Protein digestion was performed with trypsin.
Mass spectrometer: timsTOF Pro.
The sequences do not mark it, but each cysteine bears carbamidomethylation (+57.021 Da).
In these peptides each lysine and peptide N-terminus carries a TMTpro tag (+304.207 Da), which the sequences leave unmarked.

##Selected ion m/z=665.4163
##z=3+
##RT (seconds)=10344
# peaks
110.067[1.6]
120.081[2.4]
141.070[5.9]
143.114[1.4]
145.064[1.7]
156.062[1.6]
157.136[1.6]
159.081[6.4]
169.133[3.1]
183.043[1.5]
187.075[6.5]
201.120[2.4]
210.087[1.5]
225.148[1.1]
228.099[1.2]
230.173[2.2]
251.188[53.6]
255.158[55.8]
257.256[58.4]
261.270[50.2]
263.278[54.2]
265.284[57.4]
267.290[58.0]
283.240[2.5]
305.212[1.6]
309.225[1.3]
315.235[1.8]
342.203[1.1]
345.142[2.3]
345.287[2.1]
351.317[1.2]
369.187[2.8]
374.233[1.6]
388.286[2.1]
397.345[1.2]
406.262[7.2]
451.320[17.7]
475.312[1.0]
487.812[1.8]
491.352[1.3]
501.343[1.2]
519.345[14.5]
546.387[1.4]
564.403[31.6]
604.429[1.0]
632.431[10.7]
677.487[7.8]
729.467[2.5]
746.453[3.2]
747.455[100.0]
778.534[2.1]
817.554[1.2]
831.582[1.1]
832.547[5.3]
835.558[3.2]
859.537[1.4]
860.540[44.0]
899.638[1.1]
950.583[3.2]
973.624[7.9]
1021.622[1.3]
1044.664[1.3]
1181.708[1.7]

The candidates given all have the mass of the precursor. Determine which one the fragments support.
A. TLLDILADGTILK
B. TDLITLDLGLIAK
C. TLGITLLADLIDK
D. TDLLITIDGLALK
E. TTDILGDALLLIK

Option A, TLLDILADGTILK. Matched ions (b and y): 14 for A, 3 for B, 3 for C, 5 for D and 4 for E.

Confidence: 99%
Ions assigned: 747.455 is b4; 860.540 is b5; 564.403 is y2; 451.320 is y1; 519.345 is b2; 632.431 is b3; 973.624 is b6; 677.487 is y3; 406.262 is b1; 832.547 is a5; 835.558 is y5; 950.583 is y6; 345.142 is int ADGT; 778.534 is y4; 305.212 is intact tag; 1044.664 is b7; 1021.622 is y7; 491.352 is a2; 342.203 is int LLD; 604.429 is a3